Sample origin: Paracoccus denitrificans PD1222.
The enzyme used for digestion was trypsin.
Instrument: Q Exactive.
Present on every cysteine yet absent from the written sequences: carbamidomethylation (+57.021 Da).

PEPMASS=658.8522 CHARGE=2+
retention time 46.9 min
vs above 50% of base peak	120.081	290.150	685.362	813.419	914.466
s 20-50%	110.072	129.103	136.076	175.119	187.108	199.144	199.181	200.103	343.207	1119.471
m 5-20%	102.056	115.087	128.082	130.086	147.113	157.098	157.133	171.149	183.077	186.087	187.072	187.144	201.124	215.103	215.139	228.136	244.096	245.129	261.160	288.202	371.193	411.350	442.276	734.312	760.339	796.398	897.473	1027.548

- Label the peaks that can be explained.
  y_1+ 175.119, y_3+ 343.207, y_4+ 442.276, y_7+ 685.362, y_8+ 813.419, y_9+ 914.466, y_10+ 1027.548, b_3+ 290.150, y_8-NH3+ 796.398, a_2+ 115.087, int. QG 186.087, int. GE 187.072, int. LT-CO 187.144, int. LT 215.139, int. FL 261.160, imm E 102.056, imm F 120.081

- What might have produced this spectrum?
  AAFLTQGGEVPAR, probability 99%

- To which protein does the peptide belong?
  Deferrochelatase (Pden_1735, A1B2T8), residues 105 to 117.

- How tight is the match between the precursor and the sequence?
  Calc. m/z 658.8515, error +1.1 ppm.

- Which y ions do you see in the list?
  y1, y3, y4, y7, y8, y9 and y10.